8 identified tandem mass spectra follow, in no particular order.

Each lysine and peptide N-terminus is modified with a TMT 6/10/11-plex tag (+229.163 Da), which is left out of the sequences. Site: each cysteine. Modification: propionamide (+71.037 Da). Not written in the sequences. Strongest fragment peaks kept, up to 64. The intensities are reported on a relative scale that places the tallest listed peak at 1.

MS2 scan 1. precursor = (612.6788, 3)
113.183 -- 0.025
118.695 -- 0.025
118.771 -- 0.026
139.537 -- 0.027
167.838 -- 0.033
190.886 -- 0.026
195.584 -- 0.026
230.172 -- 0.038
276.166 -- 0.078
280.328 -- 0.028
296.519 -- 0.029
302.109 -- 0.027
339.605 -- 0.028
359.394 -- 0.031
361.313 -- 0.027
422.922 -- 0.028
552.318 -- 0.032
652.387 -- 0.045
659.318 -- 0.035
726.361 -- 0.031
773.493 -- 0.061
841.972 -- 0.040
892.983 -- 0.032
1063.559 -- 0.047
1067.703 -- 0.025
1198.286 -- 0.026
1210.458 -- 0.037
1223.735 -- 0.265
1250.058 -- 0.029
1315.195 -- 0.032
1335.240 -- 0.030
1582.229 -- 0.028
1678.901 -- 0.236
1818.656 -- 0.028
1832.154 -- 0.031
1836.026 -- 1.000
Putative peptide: AKDSGSVSLQETR
Chance of being right: 0.90
Explained intensity: 50%; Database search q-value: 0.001; Protein's organism: Mus musculus; Neutral mass: 1835.015 Da
Peak assignments:
  276.166 y2
  1063.559 y10
  773.493 b3
  552.318 b7++
  652.387 b9++
  1836.026 precursor
  230.172 intact tag

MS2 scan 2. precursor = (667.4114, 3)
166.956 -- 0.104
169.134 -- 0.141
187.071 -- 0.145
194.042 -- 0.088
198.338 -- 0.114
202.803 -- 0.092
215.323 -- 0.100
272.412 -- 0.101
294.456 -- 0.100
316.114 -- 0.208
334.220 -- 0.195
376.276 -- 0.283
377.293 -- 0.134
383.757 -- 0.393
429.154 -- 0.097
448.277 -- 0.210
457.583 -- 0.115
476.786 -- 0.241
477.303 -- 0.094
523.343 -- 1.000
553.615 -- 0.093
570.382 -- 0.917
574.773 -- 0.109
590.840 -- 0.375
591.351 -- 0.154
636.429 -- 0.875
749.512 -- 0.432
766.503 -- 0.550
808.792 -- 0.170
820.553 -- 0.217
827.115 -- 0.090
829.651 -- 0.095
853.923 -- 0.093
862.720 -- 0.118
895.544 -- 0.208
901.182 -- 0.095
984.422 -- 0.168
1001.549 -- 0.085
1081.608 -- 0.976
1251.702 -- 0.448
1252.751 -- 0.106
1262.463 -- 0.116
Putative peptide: VLQPVEGEVAILFK
Chance of being right: 0.99
Explained intensity: 56%; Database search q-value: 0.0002; Protein's organism: Mus musculus; Neutral mass: 1999.212 Da
Peak assignments:
  376.276 y1
  523.343 y2
  636.429 y3
  749.512 y4
  820.553 y5
  570.382 b3
  766.503 b5
  895.544 b6
  1081.608 b8
  187.071 internal-EG
  316.114 internal-EGE

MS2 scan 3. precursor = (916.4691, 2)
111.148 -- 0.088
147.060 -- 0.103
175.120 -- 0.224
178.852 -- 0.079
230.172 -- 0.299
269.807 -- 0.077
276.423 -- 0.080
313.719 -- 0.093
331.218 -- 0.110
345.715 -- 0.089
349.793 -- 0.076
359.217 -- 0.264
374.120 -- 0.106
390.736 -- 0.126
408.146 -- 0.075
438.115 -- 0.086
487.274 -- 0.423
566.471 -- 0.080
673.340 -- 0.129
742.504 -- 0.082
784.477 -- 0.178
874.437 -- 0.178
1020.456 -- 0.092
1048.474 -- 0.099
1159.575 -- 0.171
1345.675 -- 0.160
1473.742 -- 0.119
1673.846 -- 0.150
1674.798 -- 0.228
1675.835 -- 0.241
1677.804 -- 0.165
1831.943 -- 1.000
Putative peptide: EQWSNCPTIGQIR
Chance of being right: 0.99
Explained intensity: 61%; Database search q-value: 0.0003; Protein's organism: Mus musculus; Neutral mass: 1830.924 Da
Peak assignments:
  175.120 y1
  784.477 y7
  1159.575 y10
  1345.675 y11
  1473.742 y12
  359.217 b1
  487.274 b2
  673.340 b3
  874.437 b5
  1048.474 b6
  331.218 a1
  1831.943 precursor
  230.172 intact tag

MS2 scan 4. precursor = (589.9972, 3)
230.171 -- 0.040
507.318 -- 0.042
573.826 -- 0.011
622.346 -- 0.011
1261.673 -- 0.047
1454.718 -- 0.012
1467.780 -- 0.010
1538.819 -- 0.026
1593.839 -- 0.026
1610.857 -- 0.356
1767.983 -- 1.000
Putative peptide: AEEKTEDMK
Chance of being right: 0.90
Explained intensity: 73%; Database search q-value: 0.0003; Protein's organism: Mus musculus; Neutral mass: 1766.970 Da
Peak assignments:
  507.318 y2
  622.346 y3
  1467.780 y8
  573.826 b6++
  1261.673 b7
  1767.983 precursor
  230.171 intact tag

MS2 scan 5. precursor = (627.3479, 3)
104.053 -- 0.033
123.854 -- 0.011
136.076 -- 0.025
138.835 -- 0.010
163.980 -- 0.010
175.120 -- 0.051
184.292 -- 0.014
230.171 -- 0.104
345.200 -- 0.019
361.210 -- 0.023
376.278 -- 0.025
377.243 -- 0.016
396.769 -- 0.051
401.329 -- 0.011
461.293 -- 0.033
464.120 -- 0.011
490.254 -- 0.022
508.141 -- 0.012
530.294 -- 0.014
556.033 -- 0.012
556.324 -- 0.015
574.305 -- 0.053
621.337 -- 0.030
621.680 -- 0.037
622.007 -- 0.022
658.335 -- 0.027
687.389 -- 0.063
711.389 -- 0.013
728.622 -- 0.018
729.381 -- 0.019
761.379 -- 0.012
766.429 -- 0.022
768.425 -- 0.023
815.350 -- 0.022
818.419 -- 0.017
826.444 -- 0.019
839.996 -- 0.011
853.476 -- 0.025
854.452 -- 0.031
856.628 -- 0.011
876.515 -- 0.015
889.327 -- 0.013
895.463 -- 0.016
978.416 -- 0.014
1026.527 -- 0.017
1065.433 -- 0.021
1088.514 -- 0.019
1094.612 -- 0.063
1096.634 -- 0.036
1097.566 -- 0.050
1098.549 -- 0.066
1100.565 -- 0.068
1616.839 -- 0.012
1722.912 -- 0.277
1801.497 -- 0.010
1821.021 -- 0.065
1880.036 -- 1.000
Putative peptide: DNAGAATEEFIKR
Chance of being right: 0.90
Explained intensity: 53%; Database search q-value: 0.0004; Protein's organism: Mus musculus; Neutral mass: 1879.022 Da
Peak assignments:
  175.120 y1
  396.769 y4++
  461.293 y5++
  711.389 y11++
  768.425 y12++
  345.200 b1
  658.335 b5
  729.381 b6
  1088.514 b9
  853.476 b12++
  621.337 precursor-H2O+++
  621.680 precursor-NH3+++
  1880.036 precursor
  230.171 intact tag

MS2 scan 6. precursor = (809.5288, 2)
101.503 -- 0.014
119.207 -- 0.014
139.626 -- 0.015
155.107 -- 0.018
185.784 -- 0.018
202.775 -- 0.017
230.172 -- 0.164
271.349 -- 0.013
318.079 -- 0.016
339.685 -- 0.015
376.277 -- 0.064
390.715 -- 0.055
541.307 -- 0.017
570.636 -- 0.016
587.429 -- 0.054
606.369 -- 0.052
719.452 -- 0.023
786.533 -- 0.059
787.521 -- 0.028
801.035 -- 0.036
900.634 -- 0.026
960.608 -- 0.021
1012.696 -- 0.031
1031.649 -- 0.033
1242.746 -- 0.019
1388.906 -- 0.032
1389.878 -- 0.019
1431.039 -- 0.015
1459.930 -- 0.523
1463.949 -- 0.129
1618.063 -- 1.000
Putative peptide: KAQIITEK
Chance of being right: 0.90
Explained intensity: 59%; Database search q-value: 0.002; Protein's organism: Mus musculus; Neutral mass: 1617.043 Da
Peak assignments:
  376.277 y1
  606.369 y3
  719.452 y4
  960.608 y6
  1031.649 y7
  587.429 b1
  786.533 b3
  1012.696 b5
  1618.063 precursor
  230.172 intact tag

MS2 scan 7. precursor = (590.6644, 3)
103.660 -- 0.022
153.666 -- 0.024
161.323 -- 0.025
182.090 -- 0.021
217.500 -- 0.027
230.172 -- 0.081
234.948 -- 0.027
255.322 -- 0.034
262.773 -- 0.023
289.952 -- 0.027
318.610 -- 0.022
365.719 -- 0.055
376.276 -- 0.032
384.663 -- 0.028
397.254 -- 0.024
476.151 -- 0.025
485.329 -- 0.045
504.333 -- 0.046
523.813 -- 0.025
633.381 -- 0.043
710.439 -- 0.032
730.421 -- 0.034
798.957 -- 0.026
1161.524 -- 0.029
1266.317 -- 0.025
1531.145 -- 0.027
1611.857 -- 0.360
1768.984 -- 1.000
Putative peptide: AALPAGEGGSPEGAK
Chance of being right: 0.90
Explained intensity: 17%; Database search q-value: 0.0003; Neutral mass: 1768.971 Da
Peak assignments:
  376.276 y1
  504.333 y3
  633.381 y4
  730.421 y5
  365.719 y5++
  485.329 b3
  710.439 b6
  230.172 intact tag

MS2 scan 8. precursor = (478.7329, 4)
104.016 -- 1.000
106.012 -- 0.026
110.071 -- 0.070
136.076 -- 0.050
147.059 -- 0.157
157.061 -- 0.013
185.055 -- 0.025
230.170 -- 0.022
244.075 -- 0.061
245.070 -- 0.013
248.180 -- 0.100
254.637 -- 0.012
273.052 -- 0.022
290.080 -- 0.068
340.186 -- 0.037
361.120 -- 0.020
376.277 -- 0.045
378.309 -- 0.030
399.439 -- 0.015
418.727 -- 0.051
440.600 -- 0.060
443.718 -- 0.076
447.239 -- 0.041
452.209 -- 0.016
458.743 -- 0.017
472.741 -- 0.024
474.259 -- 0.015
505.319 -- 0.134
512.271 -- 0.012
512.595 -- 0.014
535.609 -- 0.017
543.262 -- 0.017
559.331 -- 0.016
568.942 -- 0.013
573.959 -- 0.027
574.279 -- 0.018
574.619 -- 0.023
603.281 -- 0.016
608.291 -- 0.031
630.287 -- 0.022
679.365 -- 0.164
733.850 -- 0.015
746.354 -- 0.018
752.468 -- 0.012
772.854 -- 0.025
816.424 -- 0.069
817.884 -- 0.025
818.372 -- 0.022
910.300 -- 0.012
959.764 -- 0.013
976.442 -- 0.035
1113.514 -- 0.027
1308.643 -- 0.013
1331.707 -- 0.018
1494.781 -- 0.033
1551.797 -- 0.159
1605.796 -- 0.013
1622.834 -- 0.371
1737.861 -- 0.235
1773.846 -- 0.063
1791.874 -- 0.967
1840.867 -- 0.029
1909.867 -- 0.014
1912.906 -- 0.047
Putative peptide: CDAGYTGQHCEK
Chance of being right: 0.90
Explained intensity: 13%; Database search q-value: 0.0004; Protein's organism: Mus musculus; Neutral mass: 1910.902 Da
Peak assignments:
  376.277 y1
  505.319 y2
  679.365 y3
  340.186 y3++
  816.424 y4
  472.741 y5++
  543.262 y7-NH3++
  110.071 Imm-H
  136.076 Imm-Y
  230.170 intact tag

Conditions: Species of origin: Mus musculus. Enzyme: trypsin. Tandem mass spectra were obtained on LTQ Orbitrap Velos. These are deconvoluted peaks, so an ion of higher charge, the precursor included, can appear at its 1+ m/z.